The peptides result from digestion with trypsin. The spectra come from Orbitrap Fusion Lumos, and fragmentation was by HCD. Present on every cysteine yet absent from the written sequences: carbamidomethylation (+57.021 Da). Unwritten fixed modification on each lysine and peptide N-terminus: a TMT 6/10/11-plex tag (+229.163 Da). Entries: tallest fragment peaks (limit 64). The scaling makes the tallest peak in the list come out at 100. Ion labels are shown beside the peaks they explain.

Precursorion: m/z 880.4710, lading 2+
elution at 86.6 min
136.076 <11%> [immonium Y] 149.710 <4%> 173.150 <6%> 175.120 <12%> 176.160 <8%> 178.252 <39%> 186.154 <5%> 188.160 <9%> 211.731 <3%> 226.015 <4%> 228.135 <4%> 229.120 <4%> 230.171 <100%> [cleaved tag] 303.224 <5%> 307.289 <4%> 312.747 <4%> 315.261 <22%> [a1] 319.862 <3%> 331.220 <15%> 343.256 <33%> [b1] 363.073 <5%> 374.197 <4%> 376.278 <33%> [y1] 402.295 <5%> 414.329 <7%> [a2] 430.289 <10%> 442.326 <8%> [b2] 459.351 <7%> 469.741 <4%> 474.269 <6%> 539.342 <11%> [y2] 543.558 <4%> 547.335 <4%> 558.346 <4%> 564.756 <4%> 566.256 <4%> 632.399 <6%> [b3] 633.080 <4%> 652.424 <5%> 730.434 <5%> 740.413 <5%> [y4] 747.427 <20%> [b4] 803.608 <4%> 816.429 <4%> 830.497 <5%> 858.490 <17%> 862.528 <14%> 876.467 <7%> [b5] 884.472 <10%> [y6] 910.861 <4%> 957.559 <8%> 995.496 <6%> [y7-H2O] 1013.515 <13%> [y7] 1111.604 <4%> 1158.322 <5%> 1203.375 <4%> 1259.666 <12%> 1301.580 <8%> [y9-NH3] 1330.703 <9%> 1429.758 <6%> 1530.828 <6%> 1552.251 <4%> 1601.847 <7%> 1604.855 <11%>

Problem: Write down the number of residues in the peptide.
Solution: 11 residues in total.

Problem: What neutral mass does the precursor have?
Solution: 1758.927 Da, which is the difference m/z − 1.00728 multiplied by 2.

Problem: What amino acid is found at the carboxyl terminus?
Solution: That is lysine (K).

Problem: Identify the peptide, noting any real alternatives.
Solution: LVW[Trp->Kynurenin]DEGSSNYK
Confidence: 90%
Could also be: n/a

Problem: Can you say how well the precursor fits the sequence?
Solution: Theoretical m/z = 880.4670, thus error = +4.6 ppm.

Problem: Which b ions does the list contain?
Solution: b1, b2, b3, b4 and b5.

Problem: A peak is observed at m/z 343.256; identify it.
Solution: It is b1 at m/z 343.256: the first residue (L), charge 1+.

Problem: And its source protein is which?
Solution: Glycoside hydrolase family 18 (Dhaf_4489, B8FWJ2), residues 392 to 402.